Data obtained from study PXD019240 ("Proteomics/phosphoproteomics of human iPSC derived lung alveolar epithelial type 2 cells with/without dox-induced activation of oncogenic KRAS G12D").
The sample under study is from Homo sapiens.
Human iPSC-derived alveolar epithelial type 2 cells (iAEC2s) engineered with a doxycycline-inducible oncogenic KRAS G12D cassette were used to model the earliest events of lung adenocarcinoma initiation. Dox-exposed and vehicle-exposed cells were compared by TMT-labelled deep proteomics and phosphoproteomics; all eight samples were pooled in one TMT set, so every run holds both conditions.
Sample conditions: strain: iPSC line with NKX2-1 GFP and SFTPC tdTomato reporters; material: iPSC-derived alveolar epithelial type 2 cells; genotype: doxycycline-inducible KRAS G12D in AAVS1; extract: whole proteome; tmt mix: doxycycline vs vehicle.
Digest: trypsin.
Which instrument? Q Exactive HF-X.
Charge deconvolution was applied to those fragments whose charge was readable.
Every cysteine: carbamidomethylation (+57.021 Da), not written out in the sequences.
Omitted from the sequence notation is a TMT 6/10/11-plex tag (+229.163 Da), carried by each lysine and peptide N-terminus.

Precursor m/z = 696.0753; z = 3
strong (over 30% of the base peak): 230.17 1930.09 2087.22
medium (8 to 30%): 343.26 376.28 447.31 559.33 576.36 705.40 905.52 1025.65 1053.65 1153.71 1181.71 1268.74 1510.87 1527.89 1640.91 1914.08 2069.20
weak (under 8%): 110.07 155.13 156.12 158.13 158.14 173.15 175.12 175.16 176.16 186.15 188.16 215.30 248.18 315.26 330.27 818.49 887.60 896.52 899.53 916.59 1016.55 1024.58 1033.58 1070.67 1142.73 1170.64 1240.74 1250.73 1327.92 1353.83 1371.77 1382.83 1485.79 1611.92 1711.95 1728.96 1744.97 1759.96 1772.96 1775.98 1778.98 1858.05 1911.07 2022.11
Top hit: LTDKHQSIEEAK
Confidence: confident
Modifications: only the fixed ones
Molecular formula: C83[13C]12H159N20[15N]3O28
Monoisotopic mass: 2085.2039 Da
Precursor mass error: +0.1 ppm
Backbone bonds with an ion: 10 of 11
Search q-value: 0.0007
Protein's organism: Homo sapiens
Precursor neutral mass: 2085.204 Da
Order taken from the database: T2-D3
Fragment matches:
intact tag: 230.17
b3+: 559.33
b5+: 1053.65
y9+: 1527.89
b6+: 1181.71
a5+: 1025.65
y2+: 447.31
y6+: 905.52
y1+: 376.28
y4+: 705.40
b7+: 1268.74
a6+: 1153.71
b1+: 343.26
b9+: 1510.87
y3+: 576.36
b4+: 916.59
y7+: 1033.58
immonium H: 110.07
b7-H2O+: 1250.73
a1+: 315.26
y5+: 818.49
a7+: 1240.74
y8+: 1170.64
y7-NH3+: 1016.55